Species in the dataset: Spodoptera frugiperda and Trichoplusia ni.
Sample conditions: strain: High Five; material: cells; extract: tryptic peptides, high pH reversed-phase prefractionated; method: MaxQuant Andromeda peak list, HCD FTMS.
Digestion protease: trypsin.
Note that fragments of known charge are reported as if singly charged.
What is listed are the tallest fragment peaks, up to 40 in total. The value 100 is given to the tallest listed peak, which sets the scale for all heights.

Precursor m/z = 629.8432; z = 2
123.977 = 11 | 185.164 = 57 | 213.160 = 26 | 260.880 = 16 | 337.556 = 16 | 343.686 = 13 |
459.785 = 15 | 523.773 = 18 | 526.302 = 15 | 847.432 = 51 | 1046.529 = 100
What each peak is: 526.30 (y4+) | 847.43 (y7+ +GTY) | 1046.53 (y9+ +AQ) | 523.77 (y9++) | 213.16 (b2+ +IV) | 185.16 (a2+)
First choice: IVAQGTYHELK [high]
Mods: none
Molecular formula: C57H91N15O17
Calculated mass: 1257.6717 Da
Error: +0.1 ppm
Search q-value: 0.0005
Neutral mass: 1257.672 Da
Stretches of unproven order: I1-V2, A3-Q4, G5-Y7, H8-K11